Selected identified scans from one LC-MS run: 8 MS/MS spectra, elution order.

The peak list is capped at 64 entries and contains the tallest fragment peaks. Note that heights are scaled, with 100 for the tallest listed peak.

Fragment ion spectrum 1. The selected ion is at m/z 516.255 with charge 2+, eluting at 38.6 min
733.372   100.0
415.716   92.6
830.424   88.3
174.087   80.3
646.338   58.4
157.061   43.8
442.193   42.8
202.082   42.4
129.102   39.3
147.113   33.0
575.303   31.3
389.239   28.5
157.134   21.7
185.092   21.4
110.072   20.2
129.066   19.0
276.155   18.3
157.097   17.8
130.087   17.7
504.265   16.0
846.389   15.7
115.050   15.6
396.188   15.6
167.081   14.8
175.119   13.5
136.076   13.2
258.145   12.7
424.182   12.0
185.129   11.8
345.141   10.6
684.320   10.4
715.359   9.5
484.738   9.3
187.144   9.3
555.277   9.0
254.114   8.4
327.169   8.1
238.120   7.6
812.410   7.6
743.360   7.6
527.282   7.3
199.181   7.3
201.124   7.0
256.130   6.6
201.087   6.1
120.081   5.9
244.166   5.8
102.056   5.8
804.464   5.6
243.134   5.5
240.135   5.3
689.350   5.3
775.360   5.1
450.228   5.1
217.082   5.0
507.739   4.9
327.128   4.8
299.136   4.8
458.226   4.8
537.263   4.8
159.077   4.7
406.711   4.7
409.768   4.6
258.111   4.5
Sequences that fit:
#1 NSPSAADIEK, probability 99%
Matched peaks:
733.372   100.0 <y7>
415.716   92.6 <y8²⁺>
830.424   88.3 <y8>
174.087   80.3 <a2>
646.338   58.4 <y6>
157.061   43.8 <?>
442.193   42.8 <int PSAAD>
202.082   42.4 <b2>
129.102   39.3 <y1-H2O>
147.113   33.0 <y1>
575.303   31.3 <y5>
389.239   28.5 <y3>
157.134   21.7 <?>
185.092   21.4 <int SP>
110.072   20.2 <?>
129.066   19.0 <?>
276.155   18.3 <y2>
157.097   17.8 <int SP-CO>
130.087   17.7 <y1-NH3>
504.265   16.0 <y4>
846.389   15.7 <?>
115.050   15.6 <?>
396.188   15.6 <?>
167.081   14.8 <int SP-H2O>
175.119   13.5 <?>
136.076   13.2 <?>
258.145   12.7 <y2-H2O>
424.182   12.0 <?>
185.129   11.8 <?>
345.141   10.6 <int SAAD>
684.320   10.4 <?>
715.359   9.5 <y7-H2O>
484.738   9.3 <?>
187.144   9.3 <?>
555.277   9.0 <int PSAADI>
254.114   8.4 <?>
327.169   8.1 <int PSAA>
238.120   7.6 <int PSA-H2O>
812.410   7.6 <y8-H2O>
743.360   7.6 <?>
527.282   7.3 <?>
199.181   7.3 <?>
201.124   7.0 <?>
256.130   6.6 <int PSA>
201.087   6.1 <?>
120.081   5.9 <?>
244.166   5.8 <?>
102.056   5.8 <imm E>
804.464   5.6 <?>
243.134   5.5 <int IE>
240.135   5.3 <?>
689.350   5.3 <?>
775.360   5.1 <?>
450.228   5.1 <y9-H2O²⁺>
217.082   5.0 <?>
507.739   4.9 <prec-NH3²⁺>
327.128   4.8 <?>
299.136   4.8 <b3>
458.226   4.8 <?>
537.263   4.8 <?>
159.077   4.7 <int SA>
406.711   4.7 <y8-H2O²⁺>
409.768   4.6 <?>
258.111   4.5 <?>

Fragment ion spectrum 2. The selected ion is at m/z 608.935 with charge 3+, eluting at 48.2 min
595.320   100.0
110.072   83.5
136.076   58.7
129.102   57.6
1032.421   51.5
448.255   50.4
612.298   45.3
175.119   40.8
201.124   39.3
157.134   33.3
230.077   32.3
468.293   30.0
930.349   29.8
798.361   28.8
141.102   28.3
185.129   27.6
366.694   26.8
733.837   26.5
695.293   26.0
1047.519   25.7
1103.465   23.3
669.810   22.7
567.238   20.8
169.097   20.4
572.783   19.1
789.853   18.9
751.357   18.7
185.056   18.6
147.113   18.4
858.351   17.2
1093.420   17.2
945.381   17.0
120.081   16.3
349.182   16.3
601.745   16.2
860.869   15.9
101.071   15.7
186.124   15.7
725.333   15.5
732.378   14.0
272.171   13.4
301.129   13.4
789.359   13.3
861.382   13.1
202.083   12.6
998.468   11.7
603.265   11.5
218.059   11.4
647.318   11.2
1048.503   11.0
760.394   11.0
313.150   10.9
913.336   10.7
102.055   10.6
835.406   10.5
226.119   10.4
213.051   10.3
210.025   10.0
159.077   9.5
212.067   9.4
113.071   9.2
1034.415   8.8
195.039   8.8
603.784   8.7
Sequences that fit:
#1 DNEQDGRDYHFVSSR, probability 99%
Matched peaks:
595.320   100.0 <y5>
110.072   83.5 <imm H>
136.076   58.7 <imm Y>
129.102   57.6 <?>
1032.421   51.5 <?>
448.255   50.4 <y4>
612.298   45.3 <y10²⁺>
175.119   40.8 <y1>
201.124   39.3 <?>
157.134   33.3 <?>
230.077   32.3 <b2>
468.293   30.0 <?>
930.349   29.8 <b8>
798.361   28.8 <y13²⁺>
141.102   28.3 <?>
185.129   27.6 <?>
366.694   26.8 <y6²⁺>
733.837   26.5 <y12²⁺>
695.293   26.0 <?>
1047.519   25.7 <?>
1103.465   23.3 <?>
669.810   22.7 <y11²⁺>
567.238   20.8 <?>
169.097   20.4 <?>
572.783   19.1 <?>
789.853   18.9 <y13-NH3²⁺>
751.357   18.7 <?>
185.056   18.6 <?>
147.113   18.4 <?>
858.351   17.2 <?>
1093.420   17.2 <b9>
945.381   17.0 <?>
120.081   16.3 <imm F>
349.182   16.3 <y3>
601.745   16.2 <?>
860.869   15.9 <?>
101.071   15.7 <imm Q>
186.124   15.7 <?>
725.333   15.5 <y12-NH3²⁺>
732.378   14.0 <y6>
272.171   13.4 <?>
301.129   13.4 <int YH>
789.359   13.3 <y13-H2O²⁺>
861.382   13.1 <?>
202.083   12.6 <a2>
998.468   11.7 <?>
603.265   11.5 <prec-NH3³⁺>
218.059   11.4 <?>
647.318   11.2 <?>
1048.503   11.0 <?>
760.394   11.0 <?>
313.150   10.9 <?>
913.336   10.7 <b8-NH3>
102.055   10.6 <imm E>
835.406   10.5 <?>
226.119   10.4 <?>
213.051   10.3 <b2-NH3>
210.025   10.0 <?>
159.077   9.5 <?>
212.067   9.4 <b2-H2O>
113.071   9.2 <?>
1034.415   8.8 <?>
195.039   8.8 <?>
603.784   8.7 <y10-NH3²⁺>

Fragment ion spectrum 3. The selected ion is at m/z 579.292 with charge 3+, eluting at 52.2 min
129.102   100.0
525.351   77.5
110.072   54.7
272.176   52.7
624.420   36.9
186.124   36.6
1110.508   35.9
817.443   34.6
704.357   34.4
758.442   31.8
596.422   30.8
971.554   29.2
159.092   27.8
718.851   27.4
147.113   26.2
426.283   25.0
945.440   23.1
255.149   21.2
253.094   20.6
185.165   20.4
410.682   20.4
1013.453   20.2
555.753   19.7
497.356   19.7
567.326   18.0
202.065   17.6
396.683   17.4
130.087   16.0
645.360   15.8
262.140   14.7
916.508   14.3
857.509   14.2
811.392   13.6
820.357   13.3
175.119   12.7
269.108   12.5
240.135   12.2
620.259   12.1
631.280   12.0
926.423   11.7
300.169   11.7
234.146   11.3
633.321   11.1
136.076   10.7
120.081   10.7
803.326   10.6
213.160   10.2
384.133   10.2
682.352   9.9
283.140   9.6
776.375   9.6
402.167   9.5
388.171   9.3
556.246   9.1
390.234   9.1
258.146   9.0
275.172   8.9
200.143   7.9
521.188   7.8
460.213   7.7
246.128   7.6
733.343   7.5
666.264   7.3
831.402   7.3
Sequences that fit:
#1 WIHDMHVIANEKDK, probability 99%
Matched peaks:
129.102   100.0 <y1-H2O>
525.351   77.5 <?>
110.072   54.7 <imm H>
272.176   52.7 <a2>
624.420   36.9 <?>
186.124   36.6 <?>
1110.508   35.9 <?>
817.443   34.6 <y7>
704.357   34.4 <y6>
758.442   31.8 <?>
596.422   30.8 <?>
971.554   29.2 <?>
159.092   27.8 <imm W>
718.851   27.4 <y12²⁺>
147.113   26.2 <y1>
426.283   25.0 <?>
945.440   23.1 <?>
255.149   21.2 <?>
253.094   20.6 <?>
185.165   20.4 <?>
410.682   20.4 <b6²⁺>
1013.453   20.2 <?>
555.753   19.7 <?>
497.356   19.7 <?>
567.326   18.0 <?>
202.065   17.6 <?>
396.683   17.4 <?>
130.087   16.0 <y1-NH3>
645.360   15.8 <?>
262.140   14.7 <y2>
916.508   14.3 <y8>
857.509   14.2 <?>
811.392   13.6 <?>
820.357   13.3 <b6>
175.119   12.7 <?>
269.108   12.5 <?>
240.135   12.2 <?>
620.259   12.1 <?>
631.280   12.0 <?>
926.423   11.7 <?>
300.169   11.7 <b2>
234.146   11.3 <?>
633.321   11.1 <y5>
136.076   10.7 <?>
120.081   10.7 <?>
803.326   10.6 <?>
213.160   10.2 <?>
384.133   10.2 <int HDM>
682.352   9.9 <?>
283.140   9.6 <?>
776.375   9.6 <?>
402.167   9.5 <?>
388.171   9.3 <?>
556.246   9.1 <?>
390.234   9.1 <y3>
258.146   9.0 <?>
275.172   8.9 <?>
200.143   7.9 <?>
521.188   7.8 <int HDMH>
460.213   7.7 <b7²⁺>
246.128   7.6 <?>
733.343   7.5 <?>
666.264   7.3 <?>
831.402   7.3 <?>
Looks chimeric with: GKNVIEQLGAK [z=2] - b2 186.124, y3 275.172, y6 645.360, y7 758.442, y8 857.509, y9 971.554

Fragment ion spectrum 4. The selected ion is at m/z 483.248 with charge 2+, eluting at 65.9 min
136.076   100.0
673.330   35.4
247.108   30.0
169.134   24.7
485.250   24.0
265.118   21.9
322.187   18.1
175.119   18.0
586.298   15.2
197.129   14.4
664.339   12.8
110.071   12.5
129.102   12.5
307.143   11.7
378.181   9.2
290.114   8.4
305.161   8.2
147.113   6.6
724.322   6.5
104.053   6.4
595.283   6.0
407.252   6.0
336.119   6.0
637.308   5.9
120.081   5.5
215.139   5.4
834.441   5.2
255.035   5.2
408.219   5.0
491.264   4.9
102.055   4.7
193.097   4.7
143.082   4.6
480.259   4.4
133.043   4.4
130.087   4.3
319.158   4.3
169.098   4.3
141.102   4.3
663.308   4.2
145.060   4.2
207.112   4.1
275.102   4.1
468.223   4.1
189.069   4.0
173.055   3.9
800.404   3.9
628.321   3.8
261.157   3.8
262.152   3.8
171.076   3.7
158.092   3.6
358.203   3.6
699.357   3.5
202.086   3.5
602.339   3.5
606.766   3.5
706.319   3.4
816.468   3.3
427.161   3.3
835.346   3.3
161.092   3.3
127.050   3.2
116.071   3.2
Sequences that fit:
#1 MGIGAQFGGK, probability 90%
Matched peaks:
136.076   100.0 <?>
673.330   35.4 <?>
247.108   30.0 <?>
169.134   24.7 <?>
485.250   24.0 <?>
265.118   21.9 <?>
322.187   18.1 <?>
175.119   18.0 <?>
586.298   15.2 <?>
197.129   14.4 <?>
664.339   12.8 <y7>
110.071   12.5 <?>
129.102   12.5 <y1-H2O>
307.143   11.7 <?>
378.181   9.2 <?>
290.114   8.4 <?>
305.161   8.2 <?>
147.113   6.6 <y1>
724.322   6.5 <?>
104.053   6.4 <imm M>
595.283   6.0 <?>
407.252   6.0 <?>
336.119   6.0 <?>
637.308   5.9 <?>
120.081   5.5 <imm F>
215.139   5.4 <?>
834.441   5.2 <y9>
255.035   5.2 <?>
408.219   5.0 <y4>
491.264   4.9 <?>
102.055   4.7 <?>
193.097   4.7 <?>
143.082   4.6 <?>
480.259   4.4 <?>
133.043   4.4 <?>
130.087   4.3 <y1-NH3>
319.158   4.3 <?>
169.098   4.3 <?>
141.102   4.3 <?>
663.308   4.2 <?>
145.060   4.2 <?>
207.112   4.1 <?>
275.102   4.1 <?>
468.223   4.1 <?>
189.069   4.0 <b2>
173.055   3.9 <?>
800.404   3.9 <?>
628.321   3.8 <?>
261.157   3.8 <y3>
262.152   3.8 <?>
171.076   3.7 <?>
158.092   3.6 <?>
358.203   3.6 <?>
699.357   3.5 <?>
202.086   3.5 <?>
602.339   3.5 <?>
606.766   3.5 <?>
706.319   3.4 <?>
816.468   3.3 <?>
427.161   3.3 <?>
835.346   3.3 <?>
161.092   3.3 <?>
127.050   3.2 <?>
116.071   3.2 <?>

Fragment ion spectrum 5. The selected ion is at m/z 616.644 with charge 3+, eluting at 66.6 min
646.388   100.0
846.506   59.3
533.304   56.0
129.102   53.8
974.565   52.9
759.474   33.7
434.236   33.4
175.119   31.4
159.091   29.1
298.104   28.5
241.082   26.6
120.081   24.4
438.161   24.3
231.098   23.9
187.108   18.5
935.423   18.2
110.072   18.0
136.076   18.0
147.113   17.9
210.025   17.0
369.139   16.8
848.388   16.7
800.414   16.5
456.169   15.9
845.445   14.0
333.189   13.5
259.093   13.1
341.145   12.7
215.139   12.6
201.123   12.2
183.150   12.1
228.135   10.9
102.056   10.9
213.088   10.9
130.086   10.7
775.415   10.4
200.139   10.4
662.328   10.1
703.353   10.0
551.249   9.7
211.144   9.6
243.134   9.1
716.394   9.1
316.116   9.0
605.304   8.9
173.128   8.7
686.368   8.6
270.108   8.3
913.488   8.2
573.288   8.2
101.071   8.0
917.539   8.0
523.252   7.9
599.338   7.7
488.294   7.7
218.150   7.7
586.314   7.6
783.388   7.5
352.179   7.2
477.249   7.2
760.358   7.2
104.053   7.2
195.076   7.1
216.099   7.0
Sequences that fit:
#1 DVKETINISNEQQMAK, probability 99%
Matched peaks:
646.388   100.0 <?>
846.506   59.3 <?>
533.304   56.0 <?>
129.102   53.8 <y1-H2O>
974.565   52.9 <?>
759.474   33.7 <?>
434.236   33.4 <?>
175.119   31.4 <?>
159.091   29.1 <?>
298.104   28.5 <?>
241.082   26.6 <?>
120.081   24.4 <?>
438.161   24.3 <?>
231.098   23.9 <?>
187.108   18.5 <a2>
935.423   18.2 <y8>
110.072   18.0 <?>
136.076   18.0 <?>
147.113   17.9 <y1>
210.025   17.0 <?>
369.139   16.8 <?>
848.388   16.7 <y7>
800.414   16.5 <b7>
456.169   15.9 <?>
845.445   14.0 <?>
333.189   13.5 <?>
259.093   13.1 <?>
341.145   12.7 <?>
215.139   12.6 <?>
201.123   12.2 <y2-NH3>
183.150   12.1 <?>
228.135   10.9 <?>
102.056   10.9 <imm E>
213.088   10.9 <?>
130.086   10.7 <y1-NH3>
775.415   10.4 <?>
200.139   10.4 <y2-H2O>
662.328   10.1 <?>
703.353   10.0 <?>
551.249   9.7 <?>
211.144   9.6 <?>
243.134   9.1 <?>
716.394   9.1 <?>
316.116   9.0 <?>
605.304   8.9 <y5>
173.128   8.7 <?>
686.368   8.6 <b6>
270.108   8.3 <?>
913.488   8.2 <b8>
573.288   8.2 <b5>
101.071   8.0 <imm Q>
917.539   8.0 <?>
523.252   7.9 <?>
599.338   7.7 <?>
488.294   7.7 <?>
218.150   7.7 <y2>
586.314   7.6 <?>
783.388   7.5 <b7-NH3>
352.179   7.2 <?>
477.249   7.2 <y4>
760.358   7.2 <?>
104.053   7.2 <imm M>
195.076   7.1 <?>
216.099   7.0 <?>
Looks chimeric with: EEGASIIVTGTR [z=2] - y1 175.119, b2 259.093, b3 316.116, y3 333.189, y4 434.236, y5 533.304, y6 646.388, y7 759.474, y8 846.506, y9 917.539, y10 974.565

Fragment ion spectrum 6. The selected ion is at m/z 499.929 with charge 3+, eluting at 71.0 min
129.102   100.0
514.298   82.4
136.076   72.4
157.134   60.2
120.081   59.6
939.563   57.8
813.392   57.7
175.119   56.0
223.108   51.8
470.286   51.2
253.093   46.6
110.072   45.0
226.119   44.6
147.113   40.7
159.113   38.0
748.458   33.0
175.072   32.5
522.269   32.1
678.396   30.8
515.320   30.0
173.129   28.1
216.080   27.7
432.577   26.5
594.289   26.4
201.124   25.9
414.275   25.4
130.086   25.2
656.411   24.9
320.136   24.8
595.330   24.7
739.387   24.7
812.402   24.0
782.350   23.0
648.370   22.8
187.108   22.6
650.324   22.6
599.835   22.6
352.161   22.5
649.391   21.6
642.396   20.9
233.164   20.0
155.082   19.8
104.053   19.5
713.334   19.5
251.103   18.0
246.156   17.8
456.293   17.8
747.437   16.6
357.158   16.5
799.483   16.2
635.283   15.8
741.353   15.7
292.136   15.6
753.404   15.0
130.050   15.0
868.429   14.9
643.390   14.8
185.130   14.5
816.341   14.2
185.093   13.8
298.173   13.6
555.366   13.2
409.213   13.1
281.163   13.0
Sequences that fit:
#1 DSPGAMPSIKPIER, probability 90%
Matched peaks:
129.102   100.0 <?>
514.298   82.4 <y4>
136.076   72.4 <?>
157.134   60.2 <?>
120.081   59.6 <?>
939.563   57.8 <y8>
813.392   57.7 <?>
175.119   56.0 <y1>
223.108   51.8 <?>
470.286   51.2 <y8²⁺>
253.093   46.6 <?>
110.072   45.0 <?>
226.119   44.6 <?>
147.113   40.7 <?>
159.113   38.0 <?>
748.458   33.0 <?>
175.072   32.5 <a2>
522.269   32.1 <?>
678.396   30.8 <?>
515.320   30.0 <?>
173.129   28.1 <?>
216.080   27.7 <?>
432.577   26.5 <y12³⁺>
594.289   26.4 <?>
201.124   25.9 <?>
414.275   25.4 <?>
130.086   25.2 <?>
656.411   24.9 <?>
320.136   24.8 <?>
595.330   24.7 <?>
739.387   24.7 <?>
812.402   24.0 <?>
782.350   23.0 <?>
648.370   22.8 <?>
187.108   22.6 <?>
650.324   22.6 <?>
599.835   22.6 <y11²⁺>
352.161   22.5 <?>
649.391   21.6 <?>
642.396   20.9 <y5>
233.164   20.0 <?>
155.082   19.8 <?>
104.053   19.5 <imm M>
713.334   19.5 <?>
251.103   18.0 <?>
246.156   17.8 <?>
456.293   17.8 <?>
747.437   16.6 <?>
357.158   16.5 <?>
799.483   16.2 <?>
635.283   15.8 <?>
741.353   15.7 <?>
292.136   15.6 <?>
753.404   15.0 <?>
130.050   15.0 <?>
868.429   14.9 <?>
643.390   14.8 <?>
185.130   14.5 <?>
816.341   14.2 <?>
185.093   13.8 <?>
298.173   13.6 <?>
555.366   13.2 <?>
409.213   13.1 <?>
281.163   13.0 <?>

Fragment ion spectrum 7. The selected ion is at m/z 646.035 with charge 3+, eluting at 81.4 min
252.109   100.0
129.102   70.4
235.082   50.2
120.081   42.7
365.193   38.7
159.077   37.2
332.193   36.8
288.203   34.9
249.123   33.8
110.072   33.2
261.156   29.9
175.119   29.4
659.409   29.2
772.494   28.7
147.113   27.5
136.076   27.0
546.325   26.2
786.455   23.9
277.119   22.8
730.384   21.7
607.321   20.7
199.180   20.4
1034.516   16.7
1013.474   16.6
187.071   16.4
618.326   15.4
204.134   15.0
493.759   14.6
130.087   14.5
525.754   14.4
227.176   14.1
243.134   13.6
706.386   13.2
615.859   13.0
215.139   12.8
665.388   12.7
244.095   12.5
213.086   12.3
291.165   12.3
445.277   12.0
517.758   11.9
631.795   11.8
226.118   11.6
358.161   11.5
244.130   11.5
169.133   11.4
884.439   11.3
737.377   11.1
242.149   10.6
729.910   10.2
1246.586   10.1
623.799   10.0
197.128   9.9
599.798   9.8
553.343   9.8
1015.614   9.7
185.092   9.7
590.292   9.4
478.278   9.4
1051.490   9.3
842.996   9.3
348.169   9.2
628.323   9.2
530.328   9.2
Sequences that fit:
#1 NHIIEVSQDKLITIAGGK, probability 99%
Matched peaks:
252.109   100.0 <b2>
129.102   70.4 <y1-H2O>
235.082   50.2 <b2-NH3>
120.081   42.7 <?>
365.193   38.7 <b3>
159.077   37.2 <?>
332.193   36.8 <y4>
288.203   34.9 <?>
249.123   33.8 <?>
110.072   33.2 <imm H>
261.156   29.9 <y3>
175.119   29.4 <?>
659.409   29.2 <y7>
772.494   28.7 <y8>
147.113   27.5 <y1>
136.076   27.0 <?>
546.325   26.2 <y6>
786.455   23.9 <y15²⁺>
277.119   22.8 <?>
730.384   21.7 <?>
607.321   20.7 <b5>
199.180   20.4 <int II-CO>
1034.516   16.7 <?>
1013.474   16.6 <?>
187.071   16.4 <?>
618.326   15.4 <?>
204.134   15.0 <y2>
493.759   14.6 <?>
130.087   14.5 <y1-NH3>
525.754   14.4 <?>
227.176   14.1 <int II>
243.134   13.6 <int IE>
706.386   13.2 <b6>
615.859   13.0 <y12²⁺>
215.139   12.8 <int IT>
665.388   12.7 <y13²⁺>
244.095   12.5 <int QD>
213.086   12.3 <?>
291.165   12.3 <?>
445.277   12.0 <y5>
517.758   11.9 <?>
631.795   11.8 <?>
226.118   11.6 <?>
358.161   11.5 <?>
244.130   11.5 <y3-NH3>
169.133   11.4 <?>
884.439   11.3 <?>
737.377   11.1 <?>
242.149   10.6 <int IAG>
729.910   10.2 <y14²⁺>
1246.586   10.1 <?>
623.799   10.0 <?>
197.128   9.9 <int IT-H2O>
599.798   9.8 <?>
553.343   9.8 <?>
1015.614   9.7 <y10>
185.092   9.7 <?>
590.292   9.4 <b5-NH3>
478.278   9.4 <b4>
1051.490   9.3 <?>
842.996   9.3 <y16²⁺>
348.169   9.2 <b3-NH3>
628.323   9.2 <?>
530.328   9.2 <?>

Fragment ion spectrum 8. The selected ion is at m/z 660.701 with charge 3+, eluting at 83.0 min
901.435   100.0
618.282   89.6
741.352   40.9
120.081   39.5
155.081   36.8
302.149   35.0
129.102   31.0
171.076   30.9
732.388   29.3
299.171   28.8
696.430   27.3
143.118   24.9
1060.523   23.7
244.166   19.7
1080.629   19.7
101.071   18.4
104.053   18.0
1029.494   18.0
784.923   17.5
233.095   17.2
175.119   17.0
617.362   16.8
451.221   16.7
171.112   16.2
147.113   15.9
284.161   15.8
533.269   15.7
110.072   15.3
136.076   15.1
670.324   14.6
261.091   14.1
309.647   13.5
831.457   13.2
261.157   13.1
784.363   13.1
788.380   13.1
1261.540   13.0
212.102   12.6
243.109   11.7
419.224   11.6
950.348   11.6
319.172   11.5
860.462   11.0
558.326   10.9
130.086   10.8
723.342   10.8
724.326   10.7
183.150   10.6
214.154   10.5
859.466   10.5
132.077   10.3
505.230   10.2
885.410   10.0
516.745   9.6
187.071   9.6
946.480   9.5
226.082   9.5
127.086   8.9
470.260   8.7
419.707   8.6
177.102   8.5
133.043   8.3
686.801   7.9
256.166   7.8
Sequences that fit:
#1 AVQLPNQGTLVFNKPEPK, probability 90%
Matched peaks:
901.435   100.0 <?>
618.282   89.6 <?>
741.352   40.9 <?>
120.081   39.5 <imm F>
155.081   36.8 <?>
302.149   35.0 <?>
129.102   31.0 <y1-H2O>
171.076   30.9 <?>
732.388   29.3 <?>
299.171   28.8 <b3>
696.430   27.3 <?>
143.118   24.9 <a2>
1060.523   23.7 <?>
244.166   19.7 <y2>
1080.629   19.7 <?>
101.071   18.4 <imm Q>
104.053   18.0 <?>
1029.494   18.0 <?>
784.923   17.5 <y14²⁺>
233.095   17.2 <?>
175.119   17.0 <?>
617.362   16.8 <?>
451.221   16.7 <?>
171.112   16.2 <b2>
147.113   15.9 <y1>
284.161   15.8 <?>
533.269   15.7 <?>
110.072   15.3 <?>
136.076   15.1 <?>
670.324   14.6 <?>
261.091   14.1 <?>
309.647   13.5 <?>
831.457   13.2 <?>
261.157   13.1 <?>
784.363   13.1 <?>
788.380   13.1 <?>
1261.540   13.0 <?>
212.102   12.6 <?>
243.109   11.7 <?>
419.224   11.6 <?>
950.348   11.6 <?>
319.172   11.5 <?>
860.462   11.0 <b16-NH3²⁺>
558.326   10.9 <?>
130.086   10.8 <y1-NH3>
723.342   10.8 <?>
724.326   10.7 <?>
183.150   10.6 <?>
214.154   10.5 <?>
859.466   10.5 <y7>
132.077   10.3 <?>
505.230   10.2 <?>
885.410   10.0 <?>
516.745   9.6 <?>
187.071   9.6 <?>
946.480   9.5 <?>
226.082   9.5 <?>
127.086   8.9 <?>
470.260   8.7 <y4>
419.707   8.6 <?>
177.102   8.5 <?>
133.043   8.3 <?>
686.801   7.9 <?>
256.166   7.8 <?>

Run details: Taxon: Dreissena rostriformis bugensis. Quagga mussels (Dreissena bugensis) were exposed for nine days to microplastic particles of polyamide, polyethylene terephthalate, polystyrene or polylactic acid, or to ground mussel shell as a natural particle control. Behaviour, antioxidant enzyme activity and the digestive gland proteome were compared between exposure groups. Digestion protease: trypsin. Tandem mass spectra were obtained on Q Exactive HF-X.